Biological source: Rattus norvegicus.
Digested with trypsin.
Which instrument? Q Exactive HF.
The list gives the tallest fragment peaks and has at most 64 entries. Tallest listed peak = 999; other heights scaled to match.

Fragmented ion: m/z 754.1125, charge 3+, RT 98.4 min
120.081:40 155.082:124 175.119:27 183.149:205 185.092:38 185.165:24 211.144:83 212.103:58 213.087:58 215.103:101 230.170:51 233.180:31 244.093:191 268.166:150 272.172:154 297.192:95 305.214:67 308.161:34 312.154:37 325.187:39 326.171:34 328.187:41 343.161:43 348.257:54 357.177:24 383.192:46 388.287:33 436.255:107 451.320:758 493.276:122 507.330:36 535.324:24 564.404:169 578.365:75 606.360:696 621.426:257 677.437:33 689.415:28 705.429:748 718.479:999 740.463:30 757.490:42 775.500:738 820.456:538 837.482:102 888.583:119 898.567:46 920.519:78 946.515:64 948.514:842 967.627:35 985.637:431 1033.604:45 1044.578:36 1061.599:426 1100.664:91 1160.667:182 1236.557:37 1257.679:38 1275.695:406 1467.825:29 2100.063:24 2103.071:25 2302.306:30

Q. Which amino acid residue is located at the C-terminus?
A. The residue is lysine (K).

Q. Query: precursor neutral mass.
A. By the relation M = (m/z − 1.00728) × 3, M is 2259.316 Da.

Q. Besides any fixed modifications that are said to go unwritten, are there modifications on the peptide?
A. Yes, this peptide carries a TMTpro tag on the N-terminus and a TMTpro tag on K16.

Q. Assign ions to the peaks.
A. 155.082 [int(GP)] | 183.149 [int(PL-CO)] | 185.092 [int(DP-CO)] | 211.144 [int(PL)] | 212.103 [int(GPG)] | 213.087 [int(DP)] | 215.103 [int(VD)] | 244.093 [int(DQ)] | 268.166 [int(PLG)] | 305.214 [intact tag] | 312.154 [int(VDP)] | 325.187 [int(LGPG)] | 326.171 [int(DPL)] | 328.187 [int(LVD)] | 343.161 [int(VDQ)] | 357.177 [int(DQL)] | 383.192 [int(DPLG)] | 436.255 [b1+] | 451.320 [y1+] | 493.276 [b2+] | 535.324 [int(PLGPGI)] | 564.404 [y2+] | 578.365 [a3+] | 606.360 [b3+] | 621.426 [y3+] | 677.437 [a4+] | 705.429 [b4+] | 718.479 [y4+] | 775.500 [y5+] | 820.456 [b5+] | 888.583 [y6+] | 920.519 [a6+] | 948.514 [b6+] | 985.637 [y7+] | 1033.604 [a7+] | 1044.578 [b7-NH3+] | 1061.599 [b7+] | 1100.664 [y8+] | 1160.667 [b8+] | 1257.679 [b9-H2O+] | 1275.695 [b9+] | 1467.825 [b11-H2O+]

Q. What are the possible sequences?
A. (tmtpro)-MGLVDQLVDPLGPGIK(tmtpro)
Confidence: high, 99%

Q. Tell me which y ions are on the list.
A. y1, y2, y3, y4, y5, y6, y7 and y8.

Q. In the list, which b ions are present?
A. b1, b2, b3, b4, b5, b6, b7, b8 and b9.